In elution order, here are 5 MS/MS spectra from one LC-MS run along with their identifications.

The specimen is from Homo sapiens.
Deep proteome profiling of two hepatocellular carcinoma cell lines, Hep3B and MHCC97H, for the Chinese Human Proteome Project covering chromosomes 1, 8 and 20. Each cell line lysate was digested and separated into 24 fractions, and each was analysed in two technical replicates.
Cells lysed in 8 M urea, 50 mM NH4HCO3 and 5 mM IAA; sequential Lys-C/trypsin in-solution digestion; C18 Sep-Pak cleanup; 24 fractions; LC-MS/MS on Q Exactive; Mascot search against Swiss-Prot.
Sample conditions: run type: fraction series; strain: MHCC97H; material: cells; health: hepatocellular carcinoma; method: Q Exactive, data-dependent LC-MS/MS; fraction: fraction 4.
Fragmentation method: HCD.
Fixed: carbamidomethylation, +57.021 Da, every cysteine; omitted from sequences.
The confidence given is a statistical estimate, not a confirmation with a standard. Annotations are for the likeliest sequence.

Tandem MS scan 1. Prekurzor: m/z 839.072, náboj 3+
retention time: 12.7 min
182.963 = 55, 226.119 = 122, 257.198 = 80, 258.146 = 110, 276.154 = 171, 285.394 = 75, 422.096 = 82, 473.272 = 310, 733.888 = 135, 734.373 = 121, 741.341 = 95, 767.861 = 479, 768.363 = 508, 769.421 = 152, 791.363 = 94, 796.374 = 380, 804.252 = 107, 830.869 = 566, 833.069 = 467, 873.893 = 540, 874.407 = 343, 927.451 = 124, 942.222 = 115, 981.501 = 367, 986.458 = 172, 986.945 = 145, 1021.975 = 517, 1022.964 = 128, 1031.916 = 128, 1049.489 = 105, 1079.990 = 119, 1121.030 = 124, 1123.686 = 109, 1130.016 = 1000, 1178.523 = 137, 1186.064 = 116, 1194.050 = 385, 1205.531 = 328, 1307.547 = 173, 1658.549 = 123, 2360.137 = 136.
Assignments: 276.15 = y2+ +EK | 1178.52 = y9+ | 1307.55 = y10+ +E | 767.86 = y12++ +VK | 873.89 = y14++ +PD | 986.46 = y16++ +PQ | 1021.98 = y17++ +A | 1130.02 = y19++ +TD | 1194.05 = y20++ +K | 796.37 = y20+++ | 257.20 = b2+ +KK | 473.27 = b4+ +TD | 769.42 = b7+ +APQ | 981.50 = b9+ +PD | 733.89 = b13++ | 927.45 = b16++ +EEE | 258.15 = y2-H2O+ | 833.07 = precursor-H2O+++ | 226.12 = internal-PQ | 768.36 = y12++ isotope
Hits:
#1 KKTDAPQPDVKEEEEEKEEEK (0.99)
Share of listed intensity explained: 66%; Bond coverage: 11 of 20

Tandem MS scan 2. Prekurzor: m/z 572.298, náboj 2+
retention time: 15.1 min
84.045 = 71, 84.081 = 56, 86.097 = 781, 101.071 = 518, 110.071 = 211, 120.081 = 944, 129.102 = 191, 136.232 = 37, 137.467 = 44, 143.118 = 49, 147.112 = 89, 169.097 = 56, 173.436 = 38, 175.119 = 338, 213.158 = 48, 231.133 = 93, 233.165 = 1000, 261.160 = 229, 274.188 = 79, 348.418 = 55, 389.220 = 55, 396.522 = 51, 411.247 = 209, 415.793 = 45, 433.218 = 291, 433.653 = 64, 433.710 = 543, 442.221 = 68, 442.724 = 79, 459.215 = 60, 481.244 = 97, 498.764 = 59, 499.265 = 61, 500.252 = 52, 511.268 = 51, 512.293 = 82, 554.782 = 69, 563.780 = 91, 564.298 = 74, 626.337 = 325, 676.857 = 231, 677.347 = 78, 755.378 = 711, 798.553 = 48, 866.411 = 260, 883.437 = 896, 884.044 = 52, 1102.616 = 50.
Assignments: 175.12 = y1+ +R | 274.19 = y2+ +V | 411.25 = y3+ +H | 512.29 = y4+ +T | 626.34 = y5+ +N | 755.38 = y6+ +E | 883.44 = y7+ +Q | 442.22 = y7++ | 498.76 = y8++ +L | 261.16 = b2+ +FL | 389.22 = b3+ +Q | 866.41 = y7-NH3+ | 433.22 = y7-H2O++ | 433.71 = y7-NH3++ | 500.25 = b4-H2O+ | 233.17 = a2+ | 563.78 = precursor-NH3++ | 84.05 = immonium E-H2O | 86.10 = immonium L/I | 101.07 = immonium Q | 110.07 = immonium H | 120.08 = immonium F | 499.27 = y8++ isotope
Hits:
#1 FLQENTHVR (0.99)
Share of listed intensity explained: 81%; Bond coverage: 8 of 8

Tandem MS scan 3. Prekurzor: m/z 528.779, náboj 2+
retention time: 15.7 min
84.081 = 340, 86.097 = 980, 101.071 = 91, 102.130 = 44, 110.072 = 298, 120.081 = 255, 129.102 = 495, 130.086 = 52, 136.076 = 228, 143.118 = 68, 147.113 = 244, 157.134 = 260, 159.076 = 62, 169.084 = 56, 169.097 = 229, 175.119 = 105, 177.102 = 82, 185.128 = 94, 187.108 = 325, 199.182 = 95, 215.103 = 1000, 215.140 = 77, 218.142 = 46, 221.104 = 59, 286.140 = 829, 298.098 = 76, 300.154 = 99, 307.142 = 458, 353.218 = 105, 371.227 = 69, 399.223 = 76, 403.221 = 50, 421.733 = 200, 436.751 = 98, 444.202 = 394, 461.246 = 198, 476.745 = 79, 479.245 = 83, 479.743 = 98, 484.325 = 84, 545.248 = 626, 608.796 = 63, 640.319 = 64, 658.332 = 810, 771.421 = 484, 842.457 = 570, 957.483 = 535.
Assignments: 147.11 = y1+ +K | 307.14 = y2+ +C | 444.20 = y3+ +H | 545.25 = y4+ +T | 658.33 = y5+ +L | 771.42 = y6+ +L | 842.46 = y7+ +A | 421.73 = y7++ | 957.48 = y8+ +D | 479.25 = y8++ | 215.10 = b2+ +VD | 286.14 = b3+ +A | 399.22 = b4+ +L | 129.10 = y1-H2O+ | 130.09 = y1-NH3+ | 640.32 = y5-H2O+ | 187.11 = a2+ | 371.23 = a4+ | 157.13 = internal-AL-CO | 185.13 = internal-AL | 215.14 = internal-LT | 298.10 = internal-HC | 300.15 = internal-DAL | 84.08 = immonium K-NH3 | 86.10 = immonium L/I | 110.07 = immonium H | 479.74 = y8++ isotope
Hits:
#1 VDALLTHCK (0.99)
Share of listed intensity explained: 82%; Bond coverage: 8 of 8

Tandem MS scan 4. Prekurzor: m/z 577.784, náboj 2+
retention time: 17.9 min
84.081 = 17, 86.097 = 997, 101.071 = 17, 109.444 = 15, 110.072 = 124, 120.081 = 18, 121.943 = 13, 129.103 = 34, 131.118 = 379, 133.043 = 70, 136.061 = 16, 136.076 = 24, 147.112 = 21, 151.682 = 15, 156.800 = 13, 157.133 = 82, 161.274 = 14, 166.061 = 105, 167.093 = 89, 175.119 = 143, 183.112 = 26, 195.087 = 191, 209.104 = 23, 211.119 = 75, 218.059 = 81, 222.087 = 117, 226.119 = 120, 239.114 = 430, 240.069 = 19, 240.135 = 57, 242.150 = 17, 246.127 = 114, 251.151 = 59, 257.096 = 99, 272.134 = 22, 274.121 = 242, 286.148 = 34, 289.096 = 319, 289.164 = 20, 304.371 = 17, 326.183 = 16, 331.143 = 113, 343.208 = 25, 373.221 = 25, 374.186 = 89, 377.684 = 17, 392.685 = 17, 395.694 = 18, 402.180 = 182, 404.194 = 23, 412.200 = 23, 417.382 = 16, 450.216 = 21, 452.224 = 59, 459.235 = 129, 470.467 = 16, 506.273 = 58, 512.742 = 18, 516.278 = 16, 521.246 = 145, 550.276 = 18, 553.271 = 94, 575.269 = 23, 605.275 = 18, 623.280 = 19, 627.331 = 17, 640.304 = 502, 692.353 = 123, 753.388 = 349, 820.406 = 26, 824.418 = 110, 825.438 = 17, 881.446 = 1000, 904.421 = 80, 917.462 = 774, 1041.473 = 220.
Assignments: 175.12 = y1+ +R | 289.16 = y2+ +N | 452.22 = y3+ +Y | 553.27 = y4+ +T | 640.30 = y5+ +S | 753.39 = y6+ +I | 824.42 = y7+ +A | 881.45 = y8+ +G | 1041.47 = y9+ +C | 521.25 = y9++ | 274.12 = b2+ +IC | 331.14 = b3+ +G | 402.18 = b4+ +A | 272.13 = y2-NH3+ | 623.28 = y5-NH3+ | 246.13 = a2+ | 374.19 = a4+ | 218.06 = internal-CG | 242.15 = internal-GAI | 289.10 = internal-CGA | 86.10 = immonium L/I | 133.04 = immonium C(cam) | 136.08 = immonium Y
Hits:
#1 ICGAISTYNR (0.99)
Share of listed intensity explained: 57%; Bond coverage: 9 of 9

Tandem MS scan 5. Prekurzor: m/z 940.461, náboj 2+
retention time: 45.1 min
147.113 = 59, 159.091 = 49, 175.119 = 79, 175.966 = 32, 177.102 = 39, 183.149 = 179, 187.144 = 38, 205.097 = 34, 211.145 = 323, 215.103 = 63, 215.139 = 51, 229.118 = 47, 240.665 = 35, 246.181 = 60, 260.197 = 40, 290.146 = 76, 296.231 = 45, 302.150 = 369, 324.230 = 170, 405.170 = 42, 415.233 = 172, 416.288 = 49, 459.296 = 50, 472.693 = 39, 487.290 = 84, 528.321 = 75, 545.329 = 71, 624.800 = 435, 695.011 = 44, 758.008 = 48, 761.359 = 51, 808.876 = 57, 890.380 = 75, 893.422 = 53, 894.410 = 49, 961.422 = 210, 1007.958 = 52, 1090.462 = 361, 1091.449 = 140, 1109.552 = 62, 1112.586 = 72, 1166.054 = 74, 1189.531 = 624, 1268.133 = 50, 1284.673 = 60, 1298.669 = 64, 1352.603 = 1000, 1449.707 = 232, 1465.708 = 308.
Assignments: 175.12 = y1+ +R | 290.15 = y2+ +D | 405.17 = y3+ +D | 890.38 = y7+ | 961.42 = y8+ +A | 1090.46 = y9+ +E | 1189.53 = y10+ +V | 1352.60 = y11+ +Y | 205.10 = b2+ +GF | 302.15 = b3+ +P | 415.23 = b4+ +L | 528.32 = b5+ +I | 177.10 = a2+ | 183.15 = internal-PL-CO | 211.15 = internal-PL | 229.12 = internal-VE | 324.23 = internal-PLI | 487.29 = internal-PLIY
Hits:
#1 GFPLIYVEAEQVEDDR (0.99)
Share of listed intensity explained: 61%; Bond coverage: 11 of 15